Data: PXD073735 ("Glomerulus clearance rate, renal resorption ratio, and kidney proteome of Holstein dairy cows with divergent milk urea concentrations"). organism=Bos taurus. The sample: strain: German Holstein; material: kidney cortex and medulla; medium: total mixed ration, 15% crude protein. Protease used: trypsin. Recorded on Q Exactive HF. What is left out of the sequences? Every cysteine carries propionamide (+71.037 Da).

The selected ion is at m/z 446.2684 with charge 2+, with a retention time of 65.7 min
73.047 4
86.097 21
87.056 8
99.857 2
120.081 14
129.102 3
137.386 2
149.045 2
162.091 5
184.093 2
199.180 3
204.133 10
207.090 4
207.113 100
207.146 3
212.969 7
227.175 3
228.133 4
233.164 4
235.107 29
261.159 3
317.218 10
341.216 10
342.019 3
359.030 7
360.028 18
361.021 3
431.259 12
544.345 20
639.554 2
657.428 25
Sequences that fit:
1) SFLLNLGK: 0.99
Modifications: none | Elemental formula: C42H70N10O11 | Calculated monoisotopic mass: 890.5226 Da | Precursor mass error: -0.3 ppm | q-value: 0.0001 | Measured neutral mass: 890.522 Da
Annotation: imm(L/I) at 86.097; imm(N) at 87.056; imm(F) at 120.081; y1-H2O at 129.102; int(LL-CO) at 199.180; y2 at 204.133; a2 at 207.113; int(LL) at 227.175; int(LN) at 228.133; int(FL-CO) at 233.164; b2 at 235.107; int(FL) at 261.159; y3 at 317.218; int(LLN) at 341.216; y4 at 431.259; y5 at 544.345; y6 at 657.428